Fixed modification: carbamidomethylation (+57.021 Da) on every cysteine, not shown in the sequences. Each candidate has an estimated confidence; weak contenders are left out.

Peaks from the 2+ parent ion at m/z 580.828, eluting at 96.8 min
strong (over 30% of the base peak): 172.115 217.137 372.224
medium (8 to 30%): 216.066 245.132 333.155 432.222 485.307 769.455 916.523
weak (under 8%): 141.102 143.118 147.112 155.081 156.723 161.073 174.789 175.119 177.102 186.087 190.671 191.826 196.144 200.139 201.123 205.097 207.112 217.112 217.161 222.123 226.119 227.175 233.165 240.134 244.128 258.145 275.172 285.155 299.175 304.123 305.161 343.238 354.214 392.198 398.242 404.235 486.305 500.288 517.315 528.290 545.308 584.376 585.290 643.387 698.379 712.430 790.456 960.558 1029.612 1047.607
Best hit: MIFGQVIPGAK (very strong)
Formula: C54H89N13O13S; Share of listed intensity explained: 73%; Backbone bonds with an ion: 9 of 10; Specificity: one end was not made by the enzyme; Order taken from the database: G9-A10
Ions assigned:
  147.11 y1
  155.08 int. PG
  177.10 int. FG-CO
  186.09 int. GQ
  200.14 y2-H2O
  201.12 y2-NH3
  205.10 int. FG
  217.14 a2
  226.12 int. PGA
  245.13 b2
  258.15 y3-NH3
  275.17 y3
  285.16 int. GQV
  333.16 int. FGQ
  354.21 y4-H2O
  372.22 y4
  392.20 b3
  398.24 int. GQVI
  432.22 int. FGQV
  485.31 y5
  584.38 y6
  712.43 y7
  769.46 y8
  916.52 y9
  1029.61 y10

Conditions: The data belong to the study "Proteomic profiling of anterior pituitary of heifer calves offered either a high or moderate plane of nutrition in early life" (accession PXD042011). The origin of the sample is Bos taurus. The sample: material: anterior pituitary; treatment: high plane of nutrition; time: 21 weeks of age. The sample was digested using trypsin. The mass spectrometer used was Q Exactive HF, with HCD as the fragmentation method.